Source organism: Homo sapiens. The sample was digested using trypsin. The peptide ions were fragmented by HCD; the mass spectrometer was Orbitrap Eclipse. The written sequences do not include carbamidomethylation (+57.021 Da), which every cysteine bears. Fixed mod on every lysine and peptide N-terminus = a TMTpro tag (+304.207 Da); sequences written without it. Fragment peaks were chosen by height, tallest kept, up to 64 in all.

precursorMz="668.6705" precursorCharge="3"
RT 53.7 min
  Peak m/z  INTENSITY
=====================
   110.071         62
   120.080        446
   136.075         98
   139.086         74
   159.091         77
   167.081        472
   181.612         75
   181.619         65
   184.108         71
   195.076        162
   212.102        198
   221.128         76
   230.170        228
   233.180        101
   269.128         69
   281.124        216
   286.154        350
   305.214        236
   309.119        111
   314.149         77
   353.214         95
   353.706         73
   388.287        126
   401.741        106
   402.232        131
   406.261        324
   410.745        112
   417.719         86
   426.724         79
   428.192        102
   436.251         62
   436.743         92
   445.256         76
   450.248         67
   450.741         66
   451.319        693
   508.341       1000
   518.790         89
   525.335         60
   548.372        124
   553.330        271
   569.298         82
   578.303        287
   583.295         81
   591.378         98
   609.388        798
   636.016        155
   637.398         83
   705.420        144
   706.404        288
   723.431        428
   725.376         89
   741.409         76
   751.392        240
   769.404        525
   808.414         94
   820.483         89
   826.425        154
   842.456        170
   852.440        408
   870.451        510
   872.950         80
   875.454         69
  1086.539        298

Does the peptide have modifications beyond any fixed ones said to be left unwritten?
Yes, it is modified: phosphorylation on S7.

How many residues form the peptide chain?
It contains 12 residues.

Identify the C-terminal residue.
It is lysine (K).

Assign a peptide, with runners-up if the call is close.
1. TFDTTFS[Phospho]PNTGK [99%]

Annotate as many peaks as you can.
ion	m/z
y2	508.341
y3	609.388
y1	451.319
b4	769.404
b5	870.451
immonium F	120.080
y4	723.431
b5-18	852.440
b1	406.261
b7-98	1086.539
y4-17	706.404
b2	553.330
b4-18	751.392
tag ion	305.214
internal PN	212.102
a5	842.456
parent-98^3+	636.016
y4-18	705.420
y5-17^2+	402.232
y5^2+	410.745
y5-18^2+	401.741
y3-18	591.378
y4-18^2+	353.214
y7-98^2+	518.790
y5	820.483
a4	741.409
y6-98^2+	445.256
y4-17^2+	353.706
internal PN-28	184.108
a2	525.335

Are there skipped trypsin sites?
There are none.

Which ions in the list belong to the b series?
b1, b2, b4 and b5.

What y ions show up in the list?
y1, y2, y3, y4 and y5.

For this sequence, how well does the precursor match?
-0.1 ppm, based on a calculated m/z of 668.6705.